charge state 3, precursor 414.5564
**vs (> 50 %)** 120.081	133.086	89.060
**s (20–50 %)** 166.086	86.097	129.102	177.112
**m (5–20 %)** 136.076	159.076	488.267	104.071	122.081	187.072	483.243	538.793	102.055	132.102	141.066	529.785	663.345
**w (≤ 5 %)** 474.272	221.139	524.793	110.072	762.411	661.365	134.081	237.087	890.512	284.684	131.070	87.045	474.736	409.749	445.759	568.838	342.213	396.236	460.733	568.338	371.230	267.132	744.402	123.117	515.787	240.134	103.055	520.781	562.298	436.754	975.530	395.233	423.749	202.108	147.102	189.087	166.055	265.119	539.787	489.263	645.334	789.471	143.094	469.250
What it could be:
1. GEKVLRYETF [almost certain, 98%]
Mods: none | Formula: C57H88N14O17 | Calculated mass: 1240.6452 Da | Error: +1.8 ppm | Explained intensity: 42% | Backbone bonds with an ion: 5 of 9 | Source protein: Protein UXT (UXT, Q9UBK9) | Position in protein: 14-23 | Taxon: Homo sapiens | Precursor neutral mass: 1240.647 Da | Order not shown by the fragments: G1-E2, K3-R6
Matched peaks: imm. L/I at 86.097 | imm. E at 102.055 | imm. F at 120.081 | imm. Y at 136.076 | a2 at 159.076 | y1 at 166.086 | b2 at 187.072 | y2 at 267.132 | b6^2+ at 342.213 | b7^2+ at 423.749 | b8^2+ at 488.267 | b9-H2O^2+ at 529.785 | b9^2+ at 538.793 | int LRYE at 562.298 | b8 at 975.530

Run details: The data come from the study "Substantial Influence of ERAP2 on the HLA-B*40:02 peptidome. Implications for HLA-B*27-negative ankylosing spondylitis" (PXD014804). Biological source: Homo sapiens. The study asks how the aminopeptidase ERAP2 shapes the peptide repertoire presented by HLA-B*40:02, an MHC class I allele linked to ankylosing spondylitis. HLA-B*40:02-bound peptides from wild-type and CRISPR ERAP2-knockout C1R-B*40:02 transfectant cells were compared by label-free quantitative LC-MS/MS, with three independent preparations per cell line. The spectra come from peptides that were not subjected to protease digestion. Recorded with HCD fragmentation (instrument: Q Exactive).